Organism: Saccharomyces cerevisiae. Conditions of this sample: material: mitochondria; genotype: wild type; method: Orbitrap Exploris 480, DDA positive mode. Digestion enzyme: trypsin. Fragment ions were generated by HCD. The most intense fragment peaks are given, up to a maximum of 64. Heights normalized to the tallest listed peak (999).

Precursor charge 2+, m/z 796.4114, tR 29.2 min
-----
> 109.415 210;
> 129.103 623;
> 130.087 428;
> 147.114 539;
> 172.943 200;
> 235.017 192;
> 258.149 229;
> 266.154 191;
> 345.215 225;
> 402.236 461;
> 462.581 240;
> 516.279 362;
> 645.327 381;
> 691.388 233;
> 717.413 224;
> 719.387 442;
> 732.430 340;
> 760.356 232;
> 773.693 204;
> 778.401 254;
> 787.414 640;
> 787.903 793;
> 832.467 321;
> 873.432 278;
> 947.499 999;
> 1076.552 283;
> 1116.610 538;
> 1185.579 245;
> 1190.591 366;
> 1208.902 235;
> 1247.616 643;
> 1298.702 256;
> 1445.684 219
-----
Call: RTNSFILDENGPTK
ID confidence: confident
Elemental formula: C68H110N20O24; Error: +5.1 ppm; Intensity explained: 70%; Cleavages seen: 7 of 13; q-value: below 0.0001; Protein match: Large ribosomal subunit protein uL24m (MRPL40, P36534); Residues: 89-102; Precursor neutral mass: 1590.808 Da; Residues the ladder does not order: R1-I6, P12-T13
Ion assignments:
ion	m/z
y1+	147.114
y3+	345.215
y4+	402.236
y5+	516.279
y6+	645.327
y7+	760.356
y8+	873.432
b6+	719.387
b7+	832.467
b8+	947.499
b9+	1076.552
b10+	1190.591
b11+	1247.616
b13+	1445.684
y1-H2O+	129.103
y1-NH3+	130.087
a6+	691.388
precursor-H2O++	787.414
precursor-NH3++	787.903